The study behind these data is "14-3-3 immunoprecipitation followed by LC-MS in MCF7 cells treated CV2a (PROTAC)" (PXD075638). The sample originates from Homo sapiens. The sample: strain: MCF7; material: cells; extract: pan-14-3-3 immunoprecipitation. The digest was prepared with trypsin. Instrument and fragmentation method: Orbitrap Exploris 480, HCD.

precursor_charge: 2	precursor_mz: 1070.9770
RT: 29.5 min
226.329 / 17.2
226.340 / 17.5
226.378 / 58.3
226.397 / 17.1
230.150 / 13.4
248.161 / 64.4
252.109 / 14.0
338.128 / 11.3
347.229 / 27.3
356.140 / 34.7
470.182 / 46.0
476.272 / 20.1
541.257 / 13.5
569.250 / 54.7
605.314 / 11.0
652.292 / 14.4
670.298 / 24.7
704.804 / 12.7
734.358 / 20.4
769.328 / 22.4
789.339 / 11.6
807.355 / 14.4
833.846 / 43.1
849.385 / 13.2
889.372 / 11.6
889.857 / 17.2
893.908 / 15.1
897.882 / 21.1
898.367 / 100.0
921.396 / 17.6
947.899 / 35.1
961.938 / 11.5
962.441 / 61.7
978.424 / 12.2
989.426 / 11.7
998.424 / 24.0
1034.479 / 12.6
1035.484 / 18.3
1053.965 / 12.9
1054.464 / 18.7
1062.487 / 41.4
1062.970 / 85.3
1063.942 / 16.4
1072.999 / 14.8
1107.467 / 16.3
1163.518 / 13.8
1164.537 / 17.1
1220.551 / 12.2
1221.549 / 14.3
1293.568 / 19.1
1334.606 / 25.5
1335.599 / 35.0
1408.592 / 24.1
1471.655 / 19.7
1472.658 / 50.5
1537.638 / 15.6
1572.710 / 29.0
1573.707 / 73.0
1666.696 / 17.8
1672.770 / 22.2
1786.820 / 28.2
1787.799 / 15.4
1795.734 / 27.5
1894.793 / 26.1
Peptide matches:
  SMHNVTHNLEEDEEEVTK | near certain, 99%
PTMs: none; Calculated monoisotopic mass: 2139.9379 Da; Mass error: +0.7 ppm; Intensity explained: 37%; Cleavages seen: 15 of 17; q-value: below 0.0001; Protein: Protein FAM83B (FAM83B, Q5T0W9); Protein positions: 709-726; Species: Homo sapiens
Marked peaks:
248.161  y2
569.250  b5
470.182  b4
1335.599  y11 13C
356.140  b3
1572.710  y13
347.229  y3
1334.606  y11
670.298  b6
734.358  y6
476.272  y4
1471.655  y12
921.396  b8
1107.467  y9
807.355  b7
652.292  b6-H2O
1221.549  y10 13C
1163.518  b10
541.257  a5
230.150  y2-H2O
849.385  y7
1034.479  b9
1220.551  y10
978.424  y8
789.339  b7-H2O
961.938  y16(2+)
338.128  b3-H2O
605.314  y5